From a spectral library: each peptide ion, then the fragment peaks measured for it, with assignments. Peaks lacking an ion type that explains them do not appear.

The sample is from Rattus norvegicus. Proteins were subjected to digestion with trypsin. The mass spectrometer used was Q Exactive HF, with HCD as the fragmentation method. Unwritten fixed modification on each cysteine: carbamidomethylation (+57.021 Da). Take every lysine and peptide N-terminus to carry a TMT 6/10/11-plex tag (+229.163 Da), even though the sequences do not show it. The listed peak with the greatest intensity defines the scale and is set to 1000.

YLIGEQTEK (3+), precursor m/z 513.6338
pic 101.072 / 92 immonium Q
pic 102.056 / 236 immonium E
pic 136.076 / 1000 immonium Y
pic 230.171 / 617 tag ion
pic 376.276 / 907 y1
pic 393.233 / 86 b1
pic 487.311 / 88 y2-H2O
pic 505.322 / 229 y2
pic 506.321 / 288 b2
pic 606.367 / 178 y3
pic 619.405 / 133 b3
pic 676.430 / 173 b4
pic 805.469 / 126 b5
Probability correct: 99%

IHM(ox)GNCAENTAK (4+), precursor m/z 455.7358
pic 102.056 / 99 immonium E
pic 110.072 / 170 immonium H
pic 230.171 / 1000 tag ion
pic 376.276 / 779 y1
pic 399.711 / 222 b5++
pic 447.315 / 384 y2
pic 479.726 / 244 b6++
pic 480.317 / 119 b2
pic 515.246 / 89 b7++
pic 548.362 / 106 y3
pic 579.772 / 138 b8++
Probability correct: 99%